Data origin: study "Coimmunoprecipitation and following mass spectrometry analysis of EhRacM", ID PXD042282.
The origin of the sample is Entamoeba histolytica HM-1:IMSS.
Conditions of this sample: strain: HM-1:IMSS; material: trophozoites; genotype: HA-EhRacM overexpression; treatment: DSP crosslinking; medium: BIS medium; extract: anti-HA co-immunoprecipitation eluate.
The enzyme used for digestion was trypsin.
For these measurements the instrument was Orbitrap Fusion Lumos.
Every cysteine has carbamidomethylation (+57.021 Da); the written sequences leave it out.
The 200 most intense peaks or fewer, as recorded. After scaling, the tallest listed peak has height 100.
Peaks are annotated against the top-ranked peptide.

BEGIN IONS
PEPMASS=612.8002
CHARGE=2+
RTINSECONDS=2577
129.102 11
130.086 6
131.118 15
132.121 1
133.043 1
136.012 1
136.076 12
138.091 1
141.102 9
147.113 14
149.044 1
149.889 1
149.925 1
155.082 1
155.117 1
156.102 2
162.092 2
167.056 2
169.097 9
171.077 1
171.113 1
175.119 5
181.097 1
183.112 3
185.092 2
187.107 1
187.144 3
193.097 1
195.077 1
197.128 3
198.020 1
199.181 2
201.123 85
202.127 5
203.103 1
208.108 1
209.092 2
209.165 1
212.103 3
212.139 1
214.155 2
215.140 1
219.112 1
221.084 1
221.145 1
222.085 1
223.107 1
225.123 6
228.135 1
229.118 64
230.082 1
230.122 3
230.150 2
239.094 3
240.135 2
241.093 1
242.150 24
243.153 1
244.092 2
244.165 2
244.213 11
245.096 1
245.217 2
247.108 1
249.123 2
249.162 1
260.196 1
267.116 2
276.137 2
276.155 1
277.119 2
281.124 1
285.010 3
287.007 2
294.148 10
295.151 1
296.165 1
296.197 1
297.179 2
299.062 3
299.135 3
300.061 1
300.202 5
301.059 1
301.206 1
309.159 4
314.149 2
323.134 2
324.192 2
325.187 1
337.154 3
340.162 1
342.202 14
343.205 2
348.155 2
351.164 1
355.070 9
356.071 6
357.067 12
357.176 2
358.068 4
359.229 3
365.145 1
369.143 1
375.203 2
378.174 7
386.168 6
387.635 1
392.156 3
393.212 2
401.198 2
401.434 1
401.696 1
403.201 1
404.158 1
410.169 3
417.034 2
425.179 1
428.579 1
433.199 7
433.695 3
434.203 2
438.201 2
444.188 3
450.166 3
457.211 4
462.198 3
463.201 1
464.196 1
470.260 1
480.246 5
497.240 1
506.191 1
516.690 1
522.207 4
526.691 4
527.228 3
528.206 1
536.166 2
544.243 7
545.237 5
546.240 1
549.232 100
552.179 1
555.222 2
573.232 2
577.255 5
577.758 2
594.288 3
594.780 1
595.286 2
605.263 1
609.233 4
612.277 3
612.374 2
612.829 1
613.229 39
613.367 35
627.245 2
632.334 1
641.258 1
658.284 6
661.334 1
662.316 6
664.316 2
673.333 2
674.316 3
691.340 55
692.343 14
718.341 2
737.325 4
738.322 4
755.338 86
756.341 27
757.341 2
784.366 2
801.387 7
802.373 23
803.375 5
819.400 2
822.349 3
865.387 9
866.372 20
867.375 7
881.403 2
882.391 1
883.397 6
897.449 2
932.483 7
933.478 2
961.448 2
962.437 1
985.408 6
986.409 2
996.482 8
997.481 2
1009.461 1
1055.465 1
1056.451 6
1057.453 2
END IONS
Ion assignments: 147.113 y1 +K | 294.148 y2 +M(+15.99) | 457.211 y3 +Y | 544.243 y4 +S | 658.284 y5 +N | 755.338 y6 +P | 378.174 y6++ | 883.397 y7 +Q | 996.482 y8 +I | 229.118 b2 +DI | 342.202 b3 +I | 470.260 b4 +Q | 129.102 y1-H2O | 130.086 y1-NH3 | 230.150 y2-CH4SO | 276.137 y2-H2O | 277.119 y2-NH3 | 393.212 y3-CH4SO | 480.246 y4-CH4SO | 594.288 y5-CH4SO | 641.258 y5-NH3 | 691.340 y6-CH4SO | 737.325 y6-H2O | 819.400 y7-CH4SO | 865.387 y7-H2O | 866.372 y7-NH3 | 433.199 y7-H2O++ | 932.483 y8-CH4SO | 324.192 b3-H2O | 201.123 a2 | 212.103 int PN | 214.155 int IQ-CO | 242.150 int IQ | 281.124 int PNS-H2O | 299.135 int PNS | 340.162 int QPN | 365.145 int NSY | 462.198 int PNSY | 609.233 int PNSYM(+15.99) | 136.076 Imm-Y | 202.127 a2 13C | 230.122 b2 13C | 243.153 int IQ 13C | 295.151 y2 13C | 343.205 b3 13C | 463.201 int PNSY 13C | 595.286 y5-CH4SO 13C | 692.343 y6-CH4SO 13C | 738.322 y6-H2O 13C | 756.341 y6 13C | 757.341 y6 13C2 | 867.375 y7-NH3 13C | 933.478 y8-CH4SO 13C | 997.481 y8 13C
Peptide: DIIQPNSYM(+15.99)K - 99%
Modified residues: oxidation on M9 | Formula: C53H85N13O18S | Monoisotopic mass: 1223.5856 Da | Explained intensity: 52% | Cleavages seen: 8 of 9 | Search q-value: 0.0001 | Protein: DnaJ family protein (EHI_151260, C4LSG9) | Protein positions: 292-301 | Taxon: Entamoeba histolytica | Observed mass: 1223.586 Da | Order not fixed by the main ion series: D1-I2